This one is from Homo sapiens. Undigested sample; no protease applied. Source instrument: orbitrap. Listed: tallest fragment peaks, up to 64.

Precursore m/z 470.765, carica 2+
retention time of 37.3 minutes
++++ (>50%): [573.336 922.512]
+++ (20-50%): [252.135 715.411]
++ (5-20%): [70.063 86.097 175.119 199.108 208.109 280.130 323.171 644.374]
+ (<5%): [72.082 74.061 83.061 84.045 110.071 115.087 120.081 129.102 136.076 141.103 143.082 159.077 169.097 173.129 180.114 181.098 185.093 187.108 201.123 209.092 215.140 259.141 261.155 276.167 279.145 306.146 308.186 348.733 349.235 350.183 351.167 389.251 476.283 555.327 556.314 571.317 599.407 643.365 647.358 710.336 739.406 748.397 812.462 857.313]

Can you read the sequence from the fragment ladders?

Neutral precursor mass: 939.515 Da, from m/z 470.765 at charge 2+.

y series, C-terminal end first, starting from the mass of water plus a proton (19.018):
y1 175.119: +156.101 = R
y2 276.167: +101.048 = T
y3 389.251: +113.084 = L/I
y4 476.283: +87.032 = S
y5 573.336: +97.053 = P
y6 644.374: +71.038 = A
y7 715.411: +71.037 = A
y8 812.462: +97.051 = P
Mass difference, last y ion to MH+: 128.06 = Q

Answer: the peptide is QPAAPSLTR, with calculated mass 939.514 Da. These steps cannot tell L from I.

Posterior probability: 99%
Assigned peaks: 573.336 y5; 715.411 y7; 208.109 b2-18; 175.119 y1; 644.374 y6; 280.130 b3-17; 86.097 imm L/I; 476.283 y4; 209.092 b2-17; 74.061 imm T; 173.129 internal SL-28; 185.093 internal PS; 351.167 b4-17; 812.462 y8; 115.087 internal AA-28; 169.097 internal PA; 556.314 y5-17; 215.140 internal LT; 350.183 b4-18; 276.167 y2; 647.358 b7-18; 555.327 y5-18; 201.123 internal SL; 389.251 y3; 259.141 y2-17; 143.082 internal AA; 141.103 internal PA-28; 84.045 imm Q-17; 748.397 b8-18; 279.145 b3-18